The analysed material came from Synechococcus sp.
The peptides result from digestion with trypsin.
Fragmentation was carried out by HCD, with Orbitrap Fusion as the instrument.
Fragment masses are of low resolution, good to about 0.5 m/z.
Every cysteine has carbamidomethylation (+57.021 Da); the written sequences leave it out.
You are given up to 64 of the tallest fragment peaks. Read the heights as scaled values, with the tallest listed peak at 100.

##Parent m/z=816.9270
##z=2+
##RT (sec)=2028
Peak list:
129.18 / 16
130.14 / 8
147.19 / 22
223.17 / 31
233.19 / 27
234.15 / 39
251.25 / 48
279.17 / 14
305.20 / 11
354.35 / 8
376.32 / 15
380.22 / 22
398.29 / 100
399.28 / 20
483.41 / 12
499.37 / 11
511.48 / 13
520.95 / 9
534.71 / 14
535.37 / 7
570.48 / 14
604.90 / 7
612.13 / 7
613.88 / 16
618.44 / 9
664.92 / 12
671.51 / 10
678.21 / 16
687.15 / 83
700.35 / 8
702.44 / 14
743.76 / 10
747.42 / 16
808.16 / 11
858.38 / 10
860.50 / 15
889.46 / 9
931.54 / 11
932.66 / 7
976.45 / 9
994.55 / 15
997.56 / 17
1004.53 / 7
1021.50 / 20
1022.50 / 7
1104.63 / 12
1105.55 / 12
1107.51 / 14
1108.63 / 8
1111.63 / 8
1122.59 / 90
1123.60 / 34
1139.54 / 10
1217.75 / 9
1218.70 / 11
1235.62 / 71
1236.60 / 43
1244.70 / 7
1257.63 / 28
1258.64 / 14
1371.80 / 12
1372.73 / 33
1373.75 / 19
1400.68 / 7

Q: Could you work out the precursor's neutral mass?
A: Neutral mass: 1631.839 Da; formula: (m/z − 1.00728) × 2.

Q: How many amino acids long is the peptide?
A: Its length is 14 residues.

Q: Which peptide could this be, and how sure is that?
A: FIHLTYRPNDAASK [99%]

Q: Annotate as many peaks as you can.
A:
y1-18	129.18
y1	147.19
a2	233.19
y2	234.15
y3	305.20
y4	376.32
b3-18	380.22
b3	398.29
b3 iso1	399.28
a4	483.41
b4 or y9^2+	511.48
y11^2+	618.44
b11^2+	664.92
y12^2+	687.15
b12^2+	700.35
y7	702.44
a6	747.42
p-18^2+	808.16
y8	858.38
b7	931.54
b7 iso1	932.66
y9-17	1004.53
y9	1021.50
y9 iso1	1022.50
y10-18	1104.63
y10-17	1105.55
y10	1122.59
y10 iso1	1123.60
y11-18	1217.75
y11-17	1218.70
y11	1235.62
y11 iso1	1236.60
b10	1257.63
b10 iso1	1258.64
y12	1372.73
y12 iso1	1373.75

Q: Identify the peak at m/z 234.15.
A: Ion y2 is the peak at m/z 234.15: the last 2 residues (SK), charge 1+.

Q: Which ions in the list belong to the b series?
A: b3, b7, b10, b11 and b12.